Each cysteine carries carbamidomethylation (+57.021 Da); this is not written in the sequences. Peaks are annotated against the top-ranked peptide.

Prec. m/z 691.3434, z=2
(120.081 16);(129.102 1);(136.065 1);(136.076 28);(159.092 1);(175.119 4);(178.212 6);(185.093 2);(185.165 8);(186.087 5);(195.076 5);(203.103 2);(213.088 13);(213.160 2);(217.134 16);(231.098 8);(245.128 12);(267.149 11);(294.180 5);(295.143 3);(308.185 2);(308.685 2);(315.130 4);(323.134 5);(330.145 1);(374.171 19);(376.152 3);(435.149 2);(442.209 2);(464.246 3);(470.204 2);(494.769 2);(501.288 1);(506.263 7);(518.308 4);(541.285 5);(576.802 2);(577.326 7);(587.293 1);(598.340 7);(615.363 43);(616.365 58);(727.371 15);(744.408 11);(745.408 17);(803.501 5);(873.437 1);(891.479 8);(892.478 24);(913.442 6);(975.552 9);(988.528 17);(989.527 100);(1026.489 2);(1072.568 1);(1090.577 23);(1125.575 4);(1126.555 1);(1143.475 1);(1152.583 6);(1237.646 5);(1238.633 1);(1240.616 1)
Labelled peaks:
120.081	F immonium
136.076	Y immonium
175.119	y1
203.103	a2
213.088	b2-H2O
231.098	b2
308.185	y5^2
374.171	internal PFE
376.152	b3-H2O
494.769	y8^2
501.288	y4-NH3
518.308	y4
598.340	y5-NH3
615.363	y5
727.371	y6-NH3
744.408	y6
891.479	y7
988.528	y8
Peptide: ETYPFEPPFVR
Reliability: 99%
Alternatives: none close
Formula: C67H92N14O18
Precursor mass error: +0.6 ppm
Explained intensity: 34%
Cleavages seen: 7 of 10
Stretches of unproven order: E1-T2, P8-V10

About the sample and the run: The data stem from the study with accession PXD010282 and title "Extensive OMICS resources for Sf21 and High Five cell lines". The study's record names Spodoptera frugiperda and Trichoplusia ni. Protein cleavage by trypsin. Note that fragments of known charge are reported as if singly charged.